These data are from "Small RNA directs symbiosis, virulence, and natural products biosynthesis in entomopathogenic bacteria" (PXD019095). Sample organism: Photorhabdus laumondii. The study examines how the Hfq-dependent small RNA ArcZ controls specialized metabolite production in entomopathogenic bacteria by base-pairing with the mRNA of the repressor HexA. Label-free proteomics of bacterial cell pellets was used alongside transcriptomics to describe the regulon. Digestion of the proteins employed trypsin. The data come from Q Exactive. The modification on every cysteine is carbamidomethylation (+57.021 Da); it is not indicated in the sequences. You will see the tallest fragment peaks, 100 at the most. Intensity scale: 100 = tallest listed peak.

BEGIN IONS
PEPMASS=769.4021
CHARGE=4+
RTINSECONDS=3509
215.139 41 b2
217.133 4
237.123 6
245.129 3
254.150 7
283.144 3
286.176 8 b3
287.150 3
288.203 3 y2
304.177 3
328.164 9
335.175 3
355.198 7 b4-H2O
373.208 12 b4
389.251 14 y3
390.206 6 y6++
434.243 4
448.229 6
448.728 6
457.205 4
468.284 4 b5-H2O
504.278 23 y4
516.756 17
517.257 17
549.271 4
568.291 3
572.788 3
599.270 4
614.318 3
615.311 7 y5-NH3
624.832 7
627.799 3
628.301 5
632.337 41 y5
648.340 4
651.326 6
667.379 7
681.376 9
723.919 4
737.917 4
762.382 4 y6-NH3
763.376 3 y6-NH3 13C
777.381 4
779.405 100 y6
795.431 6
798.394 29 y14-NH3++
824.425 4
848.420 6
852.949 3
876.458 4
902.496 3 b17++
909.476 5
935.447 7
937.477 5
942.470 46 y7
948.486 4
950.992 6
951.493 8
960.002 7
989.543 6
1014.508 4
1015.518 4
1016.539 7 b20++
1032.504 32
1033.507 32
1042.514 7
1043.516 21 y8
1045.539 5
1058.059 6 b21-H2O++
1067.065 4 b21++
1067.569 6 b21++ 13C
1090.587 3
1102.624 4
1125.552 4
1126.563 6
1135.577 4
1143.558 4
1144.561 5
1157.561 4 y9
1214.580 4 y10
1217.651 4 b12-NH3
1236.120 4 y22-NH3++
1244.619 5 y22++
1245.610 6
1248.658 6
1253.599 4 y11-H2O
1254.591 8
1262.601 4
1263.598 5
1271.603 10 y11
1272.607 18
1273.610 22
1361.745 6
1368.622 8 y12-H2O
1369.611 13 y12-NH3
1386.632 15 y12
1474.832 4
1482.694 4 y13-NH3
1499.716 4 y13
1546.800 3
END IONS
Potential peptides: {"TIASLTPHLDKGDILIDGGNTYFQDTIR": "secure, 99%"}
Molecular formula: C136H216N36O45 | Calculated monoisotopic mass: 3073.5720 Da | Intensity explained: 52% | Bond coverage: 16 of 27 | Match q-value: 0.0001 | Protein: 6-phosphogluconate dehydrogenase, decarboxylating (gndA, A0A6L9JIG6) | Residues: 83-110 | Taxon: Photorhabdus laumondii | Measured neutral mass: 3073.579 Da
Apparently also in the isolation window: FRPSYFPFTEPSAEVDVMGK (3+, m/z 768.71): 304.177 -> b2 | 335.175 -> y3 | 434.243 -> y4 | 549.271 -> y5 | 648.340 -> y6 | 651.326 -> b5 | 777.381 -> y7 | 848.420 -> y8 | 935.447 -> y9 | 1032.504 -> y10 | 1042.514 -> b8 | 1143.558 -> b9 | 1262.601 -> y12 | 1272.607 -> b10